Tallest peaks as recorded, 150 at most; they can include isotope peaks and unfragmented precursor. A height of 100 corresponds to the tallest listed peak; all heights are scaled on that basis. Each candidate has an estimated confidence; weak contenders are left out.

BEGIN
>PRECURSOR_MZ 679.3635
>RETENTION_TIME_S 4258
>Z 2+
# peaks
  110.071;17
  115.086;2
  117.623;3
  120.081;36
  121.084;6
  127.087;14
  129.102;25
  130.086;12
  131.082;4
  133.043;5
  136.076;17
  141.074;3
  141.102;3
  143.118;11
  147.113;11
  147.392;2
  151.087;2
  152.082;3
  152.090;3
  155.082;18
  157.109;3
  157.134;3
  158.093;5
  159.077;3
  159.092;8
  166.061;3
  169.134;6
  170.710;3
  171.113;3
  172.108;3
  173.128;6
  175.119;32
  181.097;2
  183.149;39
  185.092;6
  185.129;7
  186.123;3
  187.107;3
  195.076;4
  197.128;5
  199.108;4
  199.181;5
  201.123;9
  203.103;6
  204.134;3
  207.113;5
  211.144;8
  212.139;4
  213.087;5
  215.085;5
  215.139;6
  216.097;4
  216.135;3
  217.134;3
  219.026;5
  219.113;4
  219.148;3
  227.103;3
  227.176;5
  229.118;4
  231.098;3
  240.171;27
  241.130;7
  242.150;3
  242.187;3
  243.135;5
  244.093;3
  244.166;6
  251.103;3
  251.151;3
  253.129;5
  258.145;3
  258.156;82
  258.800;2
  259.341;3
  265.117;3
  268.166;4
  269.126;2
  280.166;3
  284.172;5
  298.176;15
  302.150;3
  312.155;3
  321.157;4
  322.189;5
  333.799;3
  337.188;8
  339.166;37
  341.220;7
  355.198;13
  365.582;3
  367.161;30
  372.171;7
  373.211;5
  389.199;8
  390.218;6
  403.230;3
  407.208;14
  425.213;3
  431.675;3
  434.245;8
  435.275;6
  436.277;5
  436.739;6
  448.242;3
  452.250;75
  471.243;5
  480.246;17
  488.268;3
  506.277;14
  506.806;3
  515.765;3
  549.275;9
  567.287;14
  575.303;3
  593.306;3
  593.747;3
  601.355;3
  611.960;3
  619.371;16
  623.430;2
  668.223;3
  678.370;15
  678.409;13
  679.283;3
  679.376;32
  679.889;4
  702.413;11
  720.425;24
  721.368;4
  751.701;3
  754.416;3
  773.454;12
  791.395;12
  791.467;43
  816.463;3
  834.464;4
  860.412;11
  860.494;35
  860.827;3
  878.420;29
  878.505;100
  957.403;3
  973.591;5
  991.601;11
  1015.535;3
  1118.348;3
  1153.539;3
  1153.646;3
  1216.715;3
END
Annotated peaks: 175.119 y1 +R, 407.208 y3 +MT, 506.277 y4 +V, 213.087 b2 +(-17.03)-QT, 367.161 b4 +GP, 480.246 b5 +I, 157.109 y1-H2O, 158.093 y1-NH3, 258.156 y2-H2O, 389.199 y3-H2O, 488.268 y4-H2O, 601.355 y5-H2O, 195.076 b2-H2O, 185.092 a2, 339.166 a4, 452.250 a5, 268.166 internal GPI, 280.166 internal PIS-H2O, 298.176 internal PIS, 355.198 internal GPIS, 373.211 internal ISAT
First choice: (-17.03)-QTGPISATLVMTR (near certain, 99%)
Mods: cyclisation to pyroglutamate on the N-terminus
Formula: C58H100N16O19S
Error: +3.9 ppm
Intensity explained: 27%
Backbone bonds with an ion: 6 of 12
Species: Homo sapiens
Measured neutral mass: 1356.712 Da
Order taken from the database: Q1-T2, G3-P4, S6-L9, M11-T12

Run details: Sample species: Homo sapiens. The protein sample was treated with trypsin for digestion. The fragments were produced by HCD.